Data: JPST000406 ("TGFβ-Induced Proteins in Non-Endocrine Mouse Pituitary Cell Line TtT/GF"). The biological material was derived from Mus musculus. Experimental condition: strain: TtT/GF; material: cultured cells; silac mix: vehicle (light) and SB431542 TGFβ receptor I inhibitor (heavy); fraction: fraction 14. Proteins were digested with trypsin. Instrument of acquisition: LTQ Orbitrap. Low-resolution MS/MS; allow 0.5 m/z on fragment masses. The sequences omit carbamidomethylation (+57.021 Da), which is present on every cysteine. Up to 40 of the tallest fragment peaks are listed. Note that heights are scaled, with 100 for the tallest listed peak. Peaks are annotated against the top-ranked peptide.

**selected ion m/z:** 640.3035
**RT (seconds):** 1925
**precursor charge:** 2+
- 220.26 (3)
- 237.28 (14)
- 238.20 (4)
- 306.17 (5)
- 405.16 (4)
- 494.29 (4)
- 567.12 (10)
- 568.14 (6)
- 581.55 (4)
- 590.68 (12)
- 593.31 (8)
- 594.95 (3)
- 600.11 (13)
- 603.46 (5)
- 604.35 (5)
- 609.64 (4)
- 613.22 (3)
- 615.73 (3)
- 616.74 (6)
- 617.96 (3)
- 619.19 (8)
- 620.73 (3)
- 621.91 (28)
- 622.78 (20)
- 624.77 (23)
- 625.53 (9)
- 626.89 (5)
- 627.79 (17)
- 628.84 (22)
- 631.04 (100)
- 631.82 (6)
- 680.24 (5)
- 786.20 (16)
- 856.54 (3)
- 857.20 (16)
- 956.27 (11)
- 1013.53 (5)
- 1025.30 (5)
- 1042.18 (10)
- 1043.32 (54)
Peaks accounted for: y5 = 600.11, y6 +W = 786.20, y7 +A = 857.20, y8 +V = 956.27, y9 +S = 1043.32, y10^2 +H = 590.68, b5 = 494.29, b6 +W = 680.24, b9 +SCD = 1042.18, b3-H2O = 306.17, b4-H2O = 405.16, prec-H2O^2 = 631.04
Interpretation: VHSVAWSCDGR[+6.0201]
Conf.: 0.99
Modifications: a heavy SILAC label on R11; Chemical formula: C47[13C]6H80N18O17S; Monoisotopic mass: 1278.5871 Da; Precursor error: +4.2 ppm; Matched intensity: 51%; Bond coverage: 7 of 10; Protein's organism: Mus musculus; Stretches of unproven order: S7-D9, G10-R11